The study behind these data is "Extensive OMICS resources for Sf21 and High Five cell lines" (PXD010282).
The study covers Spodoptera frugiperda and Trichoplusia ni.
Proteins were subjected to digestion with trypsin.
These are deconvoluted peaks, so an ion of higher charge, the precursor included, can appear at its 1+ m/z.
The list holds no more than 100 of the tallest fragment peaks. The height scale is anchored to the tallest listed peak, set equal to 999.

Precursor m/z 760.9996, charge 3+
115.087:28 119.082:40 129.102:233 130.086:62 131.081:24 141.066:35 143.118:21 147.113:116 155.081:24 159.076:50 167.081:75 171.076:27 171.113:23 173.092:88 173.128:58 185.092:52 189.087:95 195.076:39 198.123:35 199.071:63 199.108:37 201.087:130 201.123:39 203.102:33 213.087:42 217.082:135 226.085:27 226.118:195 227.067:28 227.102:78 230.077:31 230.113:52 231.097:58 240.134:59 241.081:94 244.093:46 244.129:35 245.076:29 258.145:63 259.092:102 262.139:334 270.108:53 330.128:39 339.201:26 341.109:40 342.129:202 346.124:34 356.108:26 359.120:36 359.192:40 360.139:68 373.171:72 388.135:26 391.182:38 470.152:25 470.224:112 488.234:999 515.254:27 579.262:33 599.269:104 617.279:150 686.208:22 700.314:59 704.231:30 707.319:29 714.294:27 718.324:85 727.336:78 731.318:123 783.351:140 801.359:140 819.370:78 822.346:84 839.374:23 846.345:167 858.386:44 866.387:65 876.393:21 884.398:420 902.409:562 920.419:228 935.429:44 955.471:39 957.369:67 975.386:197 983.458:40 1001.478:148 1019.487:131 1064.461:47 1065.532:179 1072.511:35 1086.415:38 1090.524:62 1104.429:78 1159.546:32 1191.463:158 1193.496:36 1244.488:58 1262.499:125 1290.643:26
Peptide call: KETEETTTVASEEDNEPEDK
Certainty: 0.99
Molecular formula: C91H145N23O45; Calculated monoisotopic mass: 2279.9765 Da; Error: +0.2 ppm; Intensity explained: 73%; Cleavages seen: 16 of 19; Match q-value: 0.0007; Protein: Synaptic plasticity regulator PANTS (LOC118266817, A0A9R0D0Q3); Species: Spodoptera frugiperda; Precursor neutral mass: 2279.977 Da; Stretches of unproven order: K1-E2, N15-P17
Ion assignments:
y(1)	147.113
y(2)	262.139
y(3)	391.182
y(6)	731.318
y(7)	846.345
y(8)	975.386
y(9)	1104.429
y(10)	1191.463
y(11)	1262.499
b(2)	258.145
b(3)	359.192
b(4)	488.234
b(5)	617.279
b(6)	718.324
b(7)	819.370
b(8)	920.419
b(9)	1019.487
b(10)	1090.524
y(1)-H2O	129.102
y(1)-NH3	130.086
y(2)-H2O	244.129
y(3)-H2O	373.171
y(6)-NH3	714.294
y(8)-H2O	957.369
y(9)-H2O	1086.415
y(11)-H2O	1244.488
b(2)-H2O	240.134
b(4)-H2O	470.224
b(5)-H2O	599.269
b(6)-H2O	700.314
b(7)-H2O	801.359
b(8)-H2O	902.409
b(9)-H2O	1001.478
b(10)-H2O	1072.511
b(11)-H2O	1159.546
internal AS-CO	131.081
internal AS-H2O	141.066
internal VA-CO	143.118
internal AS	159.076
internal VA	171.113
internal TV-CO	173.128
internal TT-H2O	185.092
internal SE-CO	189.087
internal SE-H2O	199.071
internal EP-CO	199.108
internal TV	201.123
internal TT	203.102
internal ET-H2O	213.087
internal SE	217.082
internal ED-H2O	227.067
internal EP	227.102
internal DN	230.077
internal ET	231.097
internal EE-H2O	241.081
internal NE	244.093
internal ED	245.076
internal EE	259.092
internal EDN-H2O	341.109
internal PED	342.129
internal SEE	346.124
internal EDN	359.120
internal ETE	360.139